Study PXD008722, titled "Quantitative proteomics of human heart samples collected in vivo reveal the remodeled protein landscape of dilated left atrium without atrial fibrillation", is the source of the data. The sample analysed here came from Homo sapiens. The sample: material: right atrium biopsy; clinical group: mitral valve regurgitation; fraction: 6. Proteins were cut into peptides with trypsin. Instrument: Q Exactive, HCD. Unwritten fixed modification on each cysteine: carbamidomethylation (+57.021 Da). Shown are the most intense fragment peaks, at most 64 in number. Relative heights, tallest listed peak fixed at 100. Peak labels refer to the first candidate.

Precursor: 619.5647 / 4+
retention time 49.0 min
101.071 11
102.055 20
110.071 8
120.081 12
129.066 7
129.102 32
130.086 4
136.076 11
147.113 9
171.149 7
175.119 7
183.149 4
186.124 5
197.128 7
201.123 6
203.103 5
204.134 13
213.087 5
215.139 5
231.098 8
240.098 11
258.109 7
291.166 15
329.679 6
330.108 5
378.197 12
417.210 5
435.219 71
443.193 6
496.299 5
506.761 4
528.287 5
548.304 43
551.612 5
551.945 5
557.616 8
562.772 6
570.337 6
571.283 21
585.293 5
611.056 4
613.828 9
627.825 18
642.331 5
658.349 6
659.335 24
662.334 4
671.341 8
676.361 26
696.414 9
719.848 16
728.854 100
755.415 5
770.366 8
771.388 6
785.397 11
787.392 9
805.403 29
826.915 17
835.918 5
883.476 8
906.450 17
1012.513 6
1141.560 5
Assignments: 101.071 -> imm Q; 102.055 -> imm E; 129.102 -> y1-H2O; 130.086 -> y1-NH3; 147.113 -> y1; 186.124 -> y2-H2O; 197.128 -> int(LT-H2O); 201.123 -> int(IS); 203.103 -> int(TE-CO); 204.134 -> y2; 213.087 -> int(TE-H2O); 215.139 -> int(LT); 231.098 -> int(TE); 240.098 -> int(QE-H2O); 258.109 -> int(QE); 291.166 -> y3; 329.679 -> y7-H2O 2+; 378.197 -> y4; 417.210 -> y5-H2O; 435.219 -> y5; 506.761 -> b8 2+; 528.287 -> b4; 548.304 -> y6; 557.616 -> b14 3+; 562.772 -> b9-NH3 2+; 571.283 -> b9 2+; 627.825 -> b10 2+; 642.331 -> b5; 658.349 -> y7-H2O; 659.335 -> y7-NH3; 662.334 -> b11-H2O 2+; 671.341 -> b11 2+; 676.361 -> y7; 719.848 -> b12-H2O 2+; 728.854 -> b12 2+; 755.415 -> b6; 785.397 -> b13 2+; 787.392 -> y8-H2O; 805.403 -> y8; 826.915 -> b14-H2O 2+; 835.918 -> b14 2+; 883.476 -> b7; 906.450 -> y9; 1012.513 -> b8; 1141.560 -> b9
Call: RENKNLQEEISDLTEQLGSSGK
Posterior probability: 0.99
Alternatives: none close
Mass error: +1.9 ppm
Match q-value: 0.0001
Protein: Myosin-7 (MYH7, P12883)
Residues: 1500-1521
Measured neutral mass: 2474.230 Da
Residues the ladder does not order: R1-K4